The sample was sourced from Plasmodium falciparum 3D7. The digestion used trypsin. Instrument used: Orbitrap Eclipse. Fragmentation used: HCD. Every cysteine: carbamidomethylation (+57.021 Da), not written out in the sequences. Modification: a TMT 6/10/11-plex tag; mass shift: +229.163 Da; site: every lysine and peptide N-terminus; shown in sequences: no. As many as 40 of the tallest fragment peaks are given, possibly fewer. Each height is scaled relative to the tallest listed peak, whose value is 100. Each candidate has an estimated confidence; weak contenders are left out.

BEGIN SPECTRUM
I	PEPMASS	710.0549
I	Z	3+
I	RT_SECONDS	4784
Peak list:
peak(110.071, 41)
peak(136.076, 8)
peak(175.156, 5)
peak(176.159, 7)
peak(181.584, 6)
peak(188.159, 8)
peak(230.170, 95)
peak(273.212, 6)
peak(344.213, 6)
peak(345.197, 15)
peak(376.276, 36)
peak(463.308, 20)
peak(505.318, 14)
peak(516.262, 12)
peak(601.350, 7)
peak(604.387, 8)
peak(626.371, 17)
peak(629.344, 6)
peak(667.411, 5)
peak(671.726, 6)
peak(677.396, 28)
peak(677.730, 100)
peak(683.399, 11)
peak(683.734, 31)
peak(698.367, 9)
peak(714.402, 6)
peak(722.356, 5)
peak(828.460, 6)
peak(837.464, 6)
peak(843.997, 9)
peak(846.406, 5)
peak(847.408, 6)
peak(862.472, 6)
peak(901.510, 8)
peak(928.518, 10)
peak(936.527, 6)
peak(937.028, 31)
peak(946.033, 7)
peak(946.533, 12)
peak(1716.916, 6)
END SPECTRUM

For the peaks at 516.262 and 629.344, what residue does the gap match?
The spacing comes out at 113.082. That corresponds to leucine or isoleucine (L/I), residue mass 113.084.

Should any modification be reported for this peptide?
Yes, it is modified: phosphorylation on S5.

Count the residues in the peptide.
Residue count: 12.

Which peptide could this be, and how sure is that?
DGNLS(ph)IKEEVEK, confident, 99%

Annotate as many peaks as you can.
mz,ion
376.28,y1
505.32,y2
604.39,y3
862.47,y5
345.20,b1
516.26,b3
629.34,b4
698.37,b8 2+
601.35,a4
677.40,p-H3PO4 3+
230.17,intact tag

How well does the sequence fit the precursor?
Computed m/z 710.0550, giving -0.2 ppm error.

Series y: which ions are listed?
y1, y2, y3 and y5.

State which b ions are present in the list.
b1, b3, b4 and b8.

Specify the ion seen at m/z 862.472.
m/z 862.472 is y5: the last 5 residues (EEVEK), charge 1+.